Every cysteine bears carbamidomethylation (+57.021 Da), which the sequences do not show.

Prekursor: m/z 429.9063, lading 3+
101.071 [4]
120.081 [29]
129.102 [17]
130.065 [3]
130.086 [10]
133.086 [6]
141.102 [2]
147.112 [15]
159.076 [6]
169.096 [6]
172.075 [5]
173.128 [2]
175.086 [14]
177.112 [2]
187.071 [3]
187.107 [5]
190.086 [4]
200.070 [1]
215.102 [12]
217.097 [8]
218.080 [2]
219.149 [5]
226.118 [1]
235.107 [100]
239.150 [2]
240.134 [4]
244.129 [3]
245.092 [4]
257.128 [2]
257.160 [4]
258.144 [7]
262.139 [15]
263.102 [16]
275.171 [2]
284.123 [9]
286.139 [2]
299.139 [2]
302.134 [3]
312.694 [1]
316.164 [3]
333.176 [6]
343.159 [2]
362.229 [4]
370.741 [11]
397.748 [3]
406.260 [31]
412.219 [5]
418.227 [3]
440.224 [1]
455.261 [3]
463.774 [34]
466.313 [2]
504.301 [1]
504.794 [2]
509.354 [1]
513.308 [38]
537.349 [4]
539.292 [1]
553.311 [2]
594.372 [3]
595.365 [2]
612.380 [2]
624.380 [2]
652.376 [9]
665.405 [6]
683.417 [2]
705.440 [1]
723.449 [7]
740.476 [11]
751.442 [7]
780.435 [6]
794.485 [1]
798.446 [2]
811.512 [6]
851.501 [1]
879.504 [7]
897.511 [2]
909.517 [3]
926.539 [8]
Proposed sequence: DFVDAPRLVQK
Assignment confidence: 99%
Mods: none; Molecular formula: C58H94N16O17; Cleavages seen: 6 of 10; Protein: Phosphatidylinositol-3-phosphatase SAC1 (SACM1L, Q9NTJ5); Position in protein: 573-583; Taxon: Homo sapiens; Observed mass: 1286.697 Da
Annotated peaks: {"y1": 147.112, "y2": 275.171, "y6": 740.476, "y6++": 370.741, "y7": 811.512, "y7++": 406.260, "y8": 926.539, "y8++": 463.774, "y9++": 513.308, "b2": 263.102, "y1-H2O": 129.102, "y1-NH3": 130.086, "y2-H2O": 257.160, "y2-NH3": 258.144, "y6-NH3": 723.449, "y6-NH3++": 362.229, "y7-NH3": 794.485, "y7-NH3++": 397.748, "y8-NH3": 909.517, "y8-NH3++": 455.261, "y9-H2O++": 504.301, "y9-NH3++": 504.794, "b2-H2O": 245.092, "a2": 235.107, "int. AP-CO": 141.102, "int. DA-CO": 159.076, "int. AP": 169.096, "int. DA": 187.071, "int. VD-CO": 187.107, "int. VD": 215.102, "int. DAP": 284.123, "int. VDA": 286.139, "int. DAPR": 440.224, "int. PRLV": 466.313, "int. PRLVQ": 594.372, "Imm-Q": 101.071, "Imm-F": 120.081}

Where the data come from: The biological material was derived from Homo sapiens. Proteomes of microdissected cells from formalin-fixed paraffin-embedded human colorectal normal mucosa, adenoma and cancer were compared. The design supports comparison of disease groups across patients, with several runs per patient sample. Digestion enzyme: trypsin. Note that fragmentation was by HCD.